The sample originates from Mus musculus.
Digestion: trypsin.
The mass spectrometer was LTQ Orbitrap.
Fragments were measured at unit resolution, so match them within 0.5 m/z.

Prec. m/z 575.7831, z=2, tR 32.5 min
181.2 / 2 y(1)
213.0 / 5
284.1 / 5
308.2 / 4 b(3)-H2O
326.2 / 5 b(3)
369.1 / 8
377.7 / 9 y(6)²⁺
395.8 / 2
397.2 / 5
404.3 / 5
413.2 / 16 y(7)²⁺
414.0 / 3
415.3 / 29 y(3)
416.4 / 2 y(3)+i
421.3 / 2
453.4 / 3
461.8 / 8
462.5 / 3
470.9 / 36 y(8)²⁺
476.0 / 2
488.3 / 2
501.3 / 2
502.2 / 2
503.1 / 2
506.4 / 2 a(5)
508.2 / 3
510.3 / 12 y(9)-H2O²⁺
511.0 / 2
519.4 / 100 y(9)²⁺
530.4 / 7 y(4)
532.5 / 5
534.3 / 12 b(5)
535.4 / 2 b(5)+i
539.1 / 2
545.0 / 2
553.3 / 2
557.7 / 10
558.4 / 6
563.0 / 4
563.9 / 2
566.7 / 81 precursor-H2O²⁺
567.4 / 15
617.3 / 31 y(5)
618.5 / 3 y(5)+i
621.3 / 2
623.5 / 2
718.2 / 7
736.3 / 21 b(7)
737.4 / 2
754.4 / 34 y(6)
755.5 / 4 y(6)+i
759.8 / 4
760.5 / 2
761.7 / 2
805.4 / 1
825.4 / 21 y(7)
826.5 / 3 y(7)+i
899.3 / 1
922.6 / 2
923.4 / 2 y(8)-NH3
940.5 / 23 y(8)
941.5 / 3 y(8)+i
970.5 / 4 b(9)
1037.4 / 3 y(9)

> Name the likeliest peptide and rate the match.
LPDAHSDYAR[Label:13C(6)] - 99%